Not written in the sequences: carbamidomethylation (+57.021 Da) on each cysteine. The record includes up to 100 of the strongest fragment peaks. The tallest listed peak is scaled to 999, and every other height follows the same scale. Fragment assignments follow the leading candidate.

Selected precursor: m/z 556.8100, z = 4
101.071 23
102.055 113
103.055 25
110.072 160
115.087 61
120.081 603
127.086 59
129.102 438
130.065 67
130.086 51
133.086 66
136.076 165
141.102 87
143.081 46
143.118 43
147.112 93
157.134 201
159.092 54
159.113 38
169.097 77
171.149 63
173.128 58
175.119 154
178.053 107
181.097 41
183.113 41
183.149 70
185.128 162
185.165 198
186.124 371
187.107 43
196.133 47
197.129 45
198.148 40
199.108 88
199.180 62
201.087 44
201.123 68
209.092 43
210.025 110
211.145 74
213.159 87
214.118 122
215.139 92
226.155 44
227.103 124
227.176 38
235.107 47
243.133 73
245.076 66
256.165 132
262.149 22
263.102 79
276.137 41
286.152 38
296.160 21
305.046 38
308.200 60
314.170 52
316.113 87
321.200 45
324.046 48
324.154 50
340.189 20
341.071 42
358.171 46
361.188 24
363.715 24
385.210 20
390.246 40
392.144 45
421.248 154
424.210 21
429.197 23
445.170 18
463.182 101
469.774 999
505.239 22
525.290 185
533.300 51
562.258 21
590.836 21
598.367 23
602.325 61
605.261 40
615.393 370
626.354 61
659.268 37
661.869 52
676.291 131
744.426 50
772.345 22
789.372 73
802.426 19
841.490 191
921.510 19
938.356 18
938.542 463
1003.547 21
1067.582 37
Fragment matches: 175.119 [y1], 262.149 [y2], 390.246 [y3], 615.393 [y5], 308.200 [y5^2], 744.426 [y6], 841.490 [y7], 421.248 [y7^2], 938.542 [y8], 469.774 [y8^2], 1067.582 [y9], 590.836 [y10^2], 626.354 [y11^2], 661.869 [y12^2], 214.118 [b2], 361.188 [b3], 605.261 [b5], 676.291 [b6], 789.372 [b7], 598.367 [y5-17], 363.715 [y6-18^2], 921.510 [y8-17], 525.290 [y9-18^2], 659.268 [b6-17], 772.345 [b7-17], 186.124 [a2], 115.087 [int(AA-28)], 143.081 [int(AA)], 157.134 [int(AI-28)], 185.128 [int(AI)], 199.108 [int(EP-28)], 199.180 [int(IL-28)], 201.087 [int(EA)], 209.092 [int(EP-18)], 215.139 [int(LE-28)], 226.155 [int(PK)], 227.103 [int(EP)], 227.176 [int(IL)], 235.107 [int(FD-28)], 243.133 [int(LE)], 245.076 [int(DE)], 256.165 [int(LAA)], 263.102 [int(FD)], 296.160 [int(EAI-18)], 314.170 [int(EAI)], 316.113 [int(DEA)], 324.154 [int(EPP)], 340.189 [int(LEP)], 385.210 [int(AALE)], 392.144 [int(FDE)], 429.197 [int(DEAI)], 463.182 [int(FDEA)], 102.055 [immonium E], 120.081 [immonium F]
Top hit: NVFDEAILAALEPPEPKKSR (90%)
Chemical formula: C100H162N26O31
Mass error: +9.4 ppm
Bond coverage: 16 of 19
Order not shown by the fragments: N1-V2, D4-E5, P16-K17

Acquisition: Sampled organism(s): Homo sapiens. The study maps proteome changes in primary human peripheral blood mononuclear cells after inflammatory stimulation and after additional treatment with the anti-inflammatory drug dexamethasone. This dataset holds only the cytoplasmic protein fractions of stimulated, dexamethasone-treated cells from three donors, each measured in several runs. Sample details: material: peripheral blood mononuclear cells; treatment: inflammatory stimulation plus dexamethasone; extract: cytoplasmic proteins. The protein sample was treated with trypsin for digestion. Ions fragmented via HCD.